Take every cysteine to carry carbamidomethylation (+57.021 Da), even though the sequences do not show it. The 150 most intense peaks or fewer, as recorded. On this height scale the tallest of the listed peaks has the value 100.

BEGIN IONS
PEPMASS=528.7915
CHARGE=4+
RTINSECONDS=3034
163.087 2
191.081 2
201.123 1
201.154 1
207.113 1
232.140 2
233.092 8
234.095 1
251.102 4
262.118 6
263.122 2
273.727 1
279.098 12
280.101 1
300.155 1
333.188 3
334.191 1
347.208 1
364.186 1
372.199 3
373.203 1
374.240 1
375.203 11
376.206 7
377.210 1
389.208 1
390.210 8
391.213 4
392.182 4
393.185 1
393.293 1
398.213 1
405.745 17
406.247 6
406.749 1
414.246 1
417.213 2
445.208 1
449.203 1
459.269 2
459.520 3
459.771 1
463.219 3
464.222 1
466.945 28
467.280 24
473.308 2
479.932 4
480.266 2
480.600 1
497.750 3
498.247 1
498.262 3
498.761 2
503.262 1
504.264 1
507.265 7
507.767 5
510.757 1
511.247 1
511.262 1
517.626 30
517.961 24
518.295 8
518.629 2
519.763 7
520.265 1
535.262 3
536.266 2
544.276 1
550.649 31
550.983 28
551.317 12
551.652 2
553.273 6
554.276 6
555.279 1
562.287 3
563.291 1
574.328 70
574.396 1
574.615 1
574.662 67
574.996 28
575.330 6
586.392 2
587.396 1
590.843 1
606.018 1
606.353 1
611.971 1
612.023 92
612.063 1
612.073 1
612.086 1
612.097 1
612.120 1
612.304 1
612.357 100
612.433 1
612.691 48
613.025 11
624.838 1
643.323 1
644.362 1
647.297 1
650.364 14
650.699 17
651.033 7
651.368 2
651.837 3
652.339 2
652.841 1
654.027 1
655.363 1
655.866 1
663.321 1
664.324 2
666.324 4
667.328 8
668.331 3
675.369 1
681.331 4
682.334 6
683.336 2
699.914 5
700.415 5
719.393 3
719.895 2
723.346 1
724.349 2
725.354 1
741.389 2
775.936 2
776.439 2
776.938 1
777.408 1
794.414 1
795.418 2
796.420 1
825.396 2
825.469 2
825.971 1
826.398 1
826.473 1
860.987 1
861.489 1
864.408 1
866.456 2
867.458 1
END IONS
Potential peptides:
#1 YDIAVIQEVRDSHLVAVGK, 0.99
PTMs: none; Formula: C94H154N26O29; Theoretical neutral mass: 2111.1375 Da; Backbone bonds with an ion: 12 of 18; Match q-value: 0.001; Residues the ladder does not order: V9-D11, S12-H13, A16-K19
Fragment assignments: 612.023 y(17)^3+, 574.328 y(16)^3+, 574.662 y(16)^3+ iso1, 550.649 y(15)^3+, 517.626 y(14)^3+, 574.996 y(16)^3+ iso2, 550.983 y(15)^3+ iso1, 517.961 y(14)^3+ iso1, 405.745 y(8)^2+, 650.699 y(18)^3+ iso1, 650.364 y(18)^3+, 279.098 b(2), 551.317 y(15)^3+ iso2, 518.295 y(14)^3+ iso2, 651.033 y(18)^3+ iso2, 406.247 y(8)^2+ iso1, 575.330 y(16)^3+ iso3, 251.102 a(2), 479.932 y(13)^3+, 392.182 b(3), 463.219 b(4), 562.287 b(5), 651.837 b(11)^2+, 459.520 y(17)^4+ iso1, 719.393 y(13)^2+, 551.652 y(15)^3+ iso3, 586.392 y(6), 480.266 y(13)^3+ iso1, 825.469 y(15)^2+, 652.339 b(11)^2+ iso1, 775.936 y(14)^2+, 473.308 y(5), 651.368 y(18)^3+ iso3, 719.895 y(13)^2+ iso1, 776.439 y(14)^2+ iso1, 459.269 y(17)^4+, 518.629 y(14)^3+ iso3, 825.971 y(15)^2+ iso1, 445.208 b(4)-H2O, 776.938 y(14)^2+ iso2, 544.276 b(5)-H2O, 861.489 y(16)^2+ iso1, 459.771 y(17)^4+ iso2, 860.987 y(16)^2+, 675.369 b(6), 280.101 b(2) iso1, 300.155 internal-DIA, 655.363 y(12)^2+, 374.240 y(4), 406.749 y(8)^2+ iso2, 393.185 b(3) iso1, 652.841 b(11)^2+ iso2, 590.843 y(11)^2+, 826.473 y(15)^2+ iso2, 587.396 y(6) iso1, 464.222 b(4) iso1, 480.600 y(13)^3+ iso2, 364.186 a(3), 655.866 y(12)^2+ iso1, 643.323 b(11)-NH3^2+, 563.291 b(5) iso1

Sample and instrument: Species: Mus musculus. Sample details: genotype: humanized sickle cell disease (Townes); material: urinary exosomes. The proteins underwent trypsin digestion. Instrument: LTQ Orbitrap; fragmentation: CID.